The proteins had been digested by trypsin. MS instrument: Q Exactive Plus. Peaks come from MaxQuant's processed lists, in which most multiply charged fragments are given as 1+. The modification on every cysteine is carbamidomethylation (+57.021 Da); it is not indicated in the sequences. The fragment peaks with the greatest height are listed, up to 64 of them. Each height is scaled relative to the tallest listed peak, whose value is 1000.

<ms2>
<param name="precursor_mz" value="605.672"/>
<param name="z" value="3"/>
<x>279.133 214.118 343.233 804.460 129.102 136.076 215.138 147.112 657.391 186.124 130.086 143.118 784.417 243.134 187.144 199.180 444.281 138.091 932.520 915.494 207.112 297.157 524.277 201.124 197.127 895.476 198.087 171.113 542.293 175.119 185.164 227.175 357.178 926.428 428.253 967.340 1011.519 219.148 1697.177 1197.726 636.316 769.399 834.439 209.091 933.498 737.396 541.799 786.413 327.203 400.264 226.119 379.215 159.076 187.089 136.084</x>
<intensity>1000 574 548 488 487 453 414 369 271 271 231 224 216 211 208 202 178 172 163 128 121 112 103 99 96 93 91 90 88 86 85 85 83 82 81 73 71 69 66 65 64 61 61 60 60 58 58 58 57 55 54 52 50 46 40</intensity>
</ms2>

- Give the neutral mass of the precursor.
  It is 1813.994 Da, since (m/z − 1.00728) × 3 gives that value.

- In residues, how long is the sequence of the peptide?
  It contains 16 residues.

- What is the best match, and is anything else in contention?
  IENKGIEVQFNVTPVK - firm, 99%

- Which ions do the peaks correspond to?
  y3+ at 343.233; y7+ at 804.460; y1-H2O+ at 129.102; a2+ at 215.138; y1+ at 147.112; y6+ at 657.391; y1-NH3+ at 130.086; b7+ at 784.417; b2+ at 243.134; y4+ at 444.281; y8+ at 932.520; y8-NH3+ at 915.494; b5-H2O+ at 524.277; b5+ at 542.293; b3+ at 357.178; internal KGIE at 428.253